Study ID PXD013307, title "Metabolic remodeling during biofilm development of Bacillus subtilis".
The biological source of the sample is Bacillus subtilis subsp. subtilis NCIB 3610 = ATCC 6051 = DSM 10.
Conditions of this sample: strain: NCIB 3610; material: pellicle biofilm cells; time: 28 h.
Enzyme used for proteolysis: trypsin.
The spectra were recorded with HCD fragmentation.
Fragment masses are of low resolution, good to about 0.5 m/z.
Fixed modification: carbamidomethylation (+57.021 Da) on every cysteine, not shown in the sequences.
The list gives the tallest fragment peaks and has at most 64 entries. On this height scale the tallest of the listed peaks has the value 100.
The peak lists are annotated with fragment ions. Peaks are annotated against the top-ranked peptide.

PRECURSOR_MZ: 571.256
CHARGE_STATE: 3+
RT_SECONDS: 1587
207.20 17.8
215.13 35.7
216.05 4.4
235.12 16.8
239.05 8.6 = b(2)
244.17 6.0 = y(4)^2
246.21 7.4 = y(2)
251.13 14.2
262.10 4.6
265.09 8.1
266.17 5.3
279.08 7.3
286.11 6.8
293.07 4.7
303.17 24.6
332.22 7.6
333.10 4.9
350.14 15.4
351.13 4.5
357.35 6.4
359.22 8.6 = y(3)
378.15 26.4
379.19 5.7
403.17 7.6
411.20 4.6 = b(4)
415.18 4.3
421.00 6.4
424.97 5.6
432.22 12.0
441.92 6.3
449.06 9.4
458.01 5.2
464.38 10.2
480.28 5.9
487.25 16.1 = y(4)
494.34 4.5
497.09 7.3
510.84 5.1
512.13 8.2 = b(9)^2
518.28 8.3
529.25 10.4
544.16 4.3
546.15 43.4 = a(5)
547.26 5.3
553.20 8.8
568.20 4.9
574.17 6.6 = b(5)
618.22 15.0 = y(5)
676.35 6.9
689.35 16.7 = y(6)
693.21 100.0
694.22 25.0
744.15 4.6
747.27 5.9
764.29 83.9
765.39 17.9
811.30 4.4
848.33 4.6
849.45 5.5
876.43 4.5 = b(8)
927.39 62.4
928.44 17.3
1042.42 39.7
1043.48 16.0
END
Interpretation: THGDYSTNM(+15.99)AMQLAR
Confidence: 90%
Modified residues: oxidation on M9
Elemental formula: C69H110N22O25S2
Calculated mass: 1710.7454 Da
Bond coverage: 9 of 14
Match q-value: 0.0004
Protein match: Arginine--tRNA ligase (argS, P46906)
Residues: 42-56
Precursor neutral mass: 1710.746 Da
Stretches of unproven order: T1-H2, G3-D4, S6-N8, A14-R15